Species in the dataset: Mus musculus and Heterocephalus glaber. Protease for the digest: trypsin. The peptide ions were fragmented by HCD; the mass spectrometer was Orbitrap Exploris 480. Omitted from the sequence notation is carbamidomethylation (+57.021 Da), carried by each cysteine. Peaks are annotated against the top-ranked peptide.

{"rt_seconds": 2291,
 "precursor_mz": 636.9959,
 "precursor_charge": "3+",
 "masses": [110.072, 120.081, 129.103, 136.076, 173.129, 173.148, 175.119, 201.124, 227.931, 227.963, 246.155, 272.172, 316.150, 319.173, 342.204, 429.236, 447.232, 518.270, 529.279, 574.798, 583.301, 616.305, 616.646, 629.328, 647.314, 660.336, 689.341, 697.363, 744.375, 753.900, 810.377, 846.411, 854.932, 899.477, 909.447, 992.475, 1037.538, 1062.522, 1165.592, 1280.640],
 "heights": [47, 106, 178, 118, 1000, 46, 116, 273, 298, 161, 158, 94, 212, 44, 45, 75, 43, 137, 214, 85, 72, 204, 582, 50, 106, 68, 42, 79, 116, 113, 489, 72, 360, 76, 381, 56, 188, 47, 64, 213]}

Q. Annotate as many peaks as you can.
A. a2 at 173.129; y7 at 810.377; y8 at 909.447; y15^2+ at 854.932; b2 at 201.124; y11 at 1280.640; int(SDL) at 316.150; y9 at 1037.538; y5 at 518.270; imm(Y) at 136.076; b7 at 744.375; y1 at 175.119; y13^2+ at 753.900; y6 at 647.314; y10-NH3^2+ at 574.798; y12^2+ at 697.363; int(SDLI) at 429.236; y10^2+ at 583.301; y15-NH3^2+ at 846.411; y10 at 1165.592; int(DLI) at 342.204; y3 at 319.173; y4 at 447.232

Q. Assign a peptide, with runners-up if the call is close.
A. TVSDLIDQKVYEAQGSR
Assignment confidence: 99%